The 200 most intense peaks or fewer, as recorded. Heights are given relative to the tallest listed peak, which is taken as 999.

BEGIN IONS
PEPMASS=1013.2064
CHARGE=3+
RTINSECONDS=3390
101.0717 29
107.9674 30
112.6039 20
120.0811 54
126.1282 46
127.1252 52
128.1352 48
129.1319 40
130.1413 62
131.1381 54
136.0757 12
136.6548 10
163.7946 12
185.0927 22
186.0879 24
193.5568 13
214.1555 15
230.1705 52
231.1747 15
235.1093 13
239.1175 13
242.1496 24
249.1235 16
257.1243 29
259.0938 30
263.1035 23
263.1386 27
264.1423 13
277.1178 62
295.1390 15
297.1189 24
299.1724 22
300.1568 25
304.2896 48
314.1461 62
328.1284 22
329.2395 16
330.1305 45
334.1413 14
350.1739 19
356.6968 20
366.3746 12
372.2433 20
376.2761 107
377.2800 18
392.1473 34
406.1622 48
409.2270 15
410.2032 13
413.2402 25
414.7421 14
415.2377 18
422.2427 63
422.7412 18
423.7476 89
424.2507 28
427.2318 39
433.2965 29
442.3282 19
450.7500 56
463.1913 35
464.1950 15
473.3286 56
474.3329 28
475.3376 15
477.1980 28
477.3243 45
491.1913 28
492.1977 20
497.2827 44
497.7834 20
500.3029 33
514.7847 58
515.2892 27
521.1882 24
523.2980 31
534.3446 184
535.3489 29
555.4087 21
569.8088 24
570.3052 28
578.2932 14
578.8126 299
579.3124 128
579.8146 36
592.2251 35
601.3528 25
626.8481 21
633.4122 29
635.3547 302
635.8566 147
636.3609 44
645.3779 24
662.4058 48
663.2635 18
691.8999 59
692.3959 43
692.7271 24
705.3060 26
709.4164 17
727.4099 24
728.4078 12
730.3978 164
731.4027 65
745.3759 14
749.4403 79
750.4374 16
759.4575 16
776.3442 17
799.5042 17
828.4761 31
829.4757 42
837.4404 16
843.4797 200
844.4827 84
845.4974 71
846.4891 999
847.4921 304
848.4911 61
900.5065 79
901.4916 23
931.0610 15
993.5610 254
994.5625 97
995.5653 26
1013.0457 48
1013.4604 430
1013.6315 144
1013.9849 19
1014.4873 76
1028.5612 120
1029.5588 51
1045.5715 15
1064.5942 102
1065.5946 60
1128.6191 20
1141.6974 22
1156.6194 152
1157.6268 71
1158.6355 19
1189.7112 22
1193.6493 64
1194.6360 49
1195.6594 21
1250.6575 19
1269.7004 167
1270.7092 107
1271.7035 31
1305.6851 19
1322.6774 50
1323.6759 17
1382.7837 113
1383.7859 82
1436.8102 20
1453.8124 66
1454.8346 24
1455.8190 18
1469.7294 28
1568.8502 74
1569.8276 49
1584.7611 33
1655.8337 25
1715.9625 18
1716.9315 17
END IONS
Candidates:
1) (tmt)-AAQTELGQQILADFEEAFPSQGTK(tmt) (0.99)
Mass error: +5.4 ppm; Matched intensity: 63%; Backbone bonds with an ion: 22 of 23; Neutral mass: 3036.597 Da
Marked peaks:
imm(Q)	101.0717
imm(F)	120.0811
reporter	126.1282
reporter	127.1252
reporter	128.1352
reporter	129.1319
reporter	130.1413
reporter	131.1381
PS internal	185.0927
GQ internal	186.0879
QI-28 internal	214.1555
whole tag	230.1705
whole tag 13C	231.1747
DF-28 internal	235.1093
QI internal	242.1496
FE-28 internal	249.1235
QQ internal	257.1243
EE internal	259.0938
DF internal	263.1035
FE internal	277.1178
LGQ internal	299.1724
ELG internal	300.1568
GQQ internal	314.1461
EEA internal	330.1305
ADF internal	334.1413
b2	372.2433
y1	376.2761
y1 13C	377.2800
DFE internal	392.1473
FEE internal	406.1622
ILAD internal	413.2402
y6-18^2	414.7421
y6-17^2	415.2377
y6^2	423.7476
y6^2 13C	424.2507
LGQQ internal	427.2318
FEEA internal	477.1980
y2	477.3243
y7^2	497.2827
y7^2 13C	497.7834
b3	500.3029
DFEE internal	521.1882
y3	534.3446
y3 13C	535.3489
b4	601.3528
y4-17	645.3779
y4	662.4058
b5	730.3978
b5 13C	731.4027
y5	749.4403
y5 13C	750.4374
y6-18	828.4761
b6	843.4797
b6 13C	844.4827
y6	846.4891
y6 13C	847.4921
y6 13C2	848.4911
b7	900.5065
y7	993.5610
y7 13C	994.5625
y7 13C2	995.5653
b8	1028.5612
b8 13C	1029.5588
y8	1064.5942
y8 13C	1065.5946
a9	1128.6191
b9	1156.6194
b9 13C	1157.6268
b9 13C2	1158.6355
y9	1193.6493
b10	1269.7004
b10 13C	1270.7092
b10 13C2	1271.7035
y10	1322.6774
y10 13C	1323.6759
b11	1382.7837
b11 13C	1383.7859
b12-17	1436.8102
b12	1453.8124
y11	1469.7294
b13	1568.8502
y12	1584.7611
y13	1655.8337

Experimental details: Taxon: Rattus norvegicus. Experimental condition: material: adenohypophysis; multiplexed conditions: negative control and GnRH (gonadorelin) treated. Digestion protease: trypsin. Which instrument and fragmentation? Q Exactive HF and HCD.